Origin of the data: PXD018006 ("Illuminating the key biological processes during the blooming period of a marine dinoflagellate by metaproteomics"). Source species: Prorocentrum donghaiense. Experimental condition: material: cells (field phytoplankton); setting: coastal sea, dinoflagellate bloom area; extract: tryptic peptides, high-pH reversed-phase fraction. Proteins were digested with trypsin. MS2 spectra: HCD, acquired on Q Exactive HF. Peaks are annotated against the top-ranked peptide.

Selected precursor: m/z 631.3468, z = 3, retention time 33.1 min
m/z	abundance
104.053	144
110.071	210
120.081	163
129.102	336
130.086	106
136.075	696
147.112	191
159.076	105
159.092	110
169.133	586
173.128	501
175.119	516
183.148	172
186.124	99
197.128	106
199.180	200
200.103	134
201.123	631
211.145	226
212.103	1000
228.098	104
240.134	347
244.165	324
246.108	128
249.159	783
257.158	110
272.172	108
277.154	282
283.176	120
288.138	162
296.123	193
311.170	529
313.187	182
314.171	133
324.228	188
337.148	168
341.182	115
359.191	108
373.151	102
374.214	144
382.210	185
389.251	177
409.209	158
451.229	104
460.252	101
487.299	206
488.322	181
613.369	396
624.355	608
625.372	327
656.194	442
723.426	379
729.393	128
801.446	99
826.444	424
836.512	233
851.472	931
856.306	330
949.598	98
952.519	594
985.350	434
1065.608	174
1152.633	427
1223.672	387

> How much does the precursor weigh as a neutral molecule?
It is 1891.019 Da, since (m/z − 1.00728) × 3 gives that value.

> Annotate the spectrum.
* 175.12 = y1
* 389.25 = y3
* 488.32 = y4
* 625.37 = y5
* 851.47 = y7
* 952.52 = y8
* 1065.61 = y9
* 1152.63 = y10
* 1223.67 = y11
* 201.12 = b2
* 359.19 = b4
* 186.12 = y3-H2O(2+)
* 240.13 = b3-H2O
* 341.18 = b4-H2O
* 173.13 = a2
* 228.10 = internal SGT-H2O
* 246.11 = internal SGT
* 311.17 = internal PNV
* 382.21 = internal PNVA
* 110.07 = immonium H

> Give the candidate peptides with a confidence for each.
1. LSGTPNVASITPEHVITR - firm, 99%

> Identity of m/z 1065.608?
Peak m/z 1065.608 -> y9: the last 9 residues (ITPEHVITR), charge 1+.

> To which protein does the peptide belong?
FMN hydroxy acid dehydrogenase domain-containing protein (PCOR1329_LOCUS66617, A0ABN9WEL6, Prorocentrum cordatum), residues 375 to 392.